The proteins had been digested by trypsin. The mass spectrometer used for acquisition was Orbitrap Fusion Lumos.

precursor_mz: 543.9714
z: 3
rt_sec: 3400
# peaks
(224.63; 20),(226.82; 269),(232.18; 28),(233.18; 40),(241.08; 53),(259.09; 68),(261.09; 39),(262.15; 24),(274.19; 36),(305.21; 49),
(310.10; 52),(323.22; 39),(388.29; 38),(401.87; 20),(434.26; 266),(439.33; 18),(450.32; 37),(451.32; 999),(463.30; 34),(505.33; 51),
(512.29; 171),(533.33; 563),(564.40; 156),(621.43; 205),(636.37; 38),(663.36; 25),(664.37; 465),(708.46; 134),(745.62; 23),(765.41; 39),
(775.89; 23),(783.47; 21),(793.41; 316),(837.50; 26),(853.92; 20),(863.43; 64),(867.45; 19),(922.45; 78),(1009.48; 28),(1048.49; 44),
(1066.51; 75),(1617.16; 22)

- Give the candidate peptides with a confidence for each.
  1. [TMTpro]-EVMEESGIK[TMTpro] (very high)

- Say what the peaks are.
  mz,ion
241.08,int. EE-H2O
259.09,int. EE
261.09,int. ME
305.21,cleaved tag
434.26,b_1
451.32,y_1
505.33,a_2
533.33,b_2
564.40,y_2
621.43,y_3
636.37,a_3
664.37,b_3
708.46,y_4
765.41,a_4
793.41,b_4
837.50,y_5
922.45,b_5
1009.48,b_6
1048.49,b_7-H2O
1066.51,b_7

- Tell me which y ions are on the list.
  y1, y2, y3, y4 and y5.

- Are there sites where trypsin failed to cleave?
  Zero missed sites.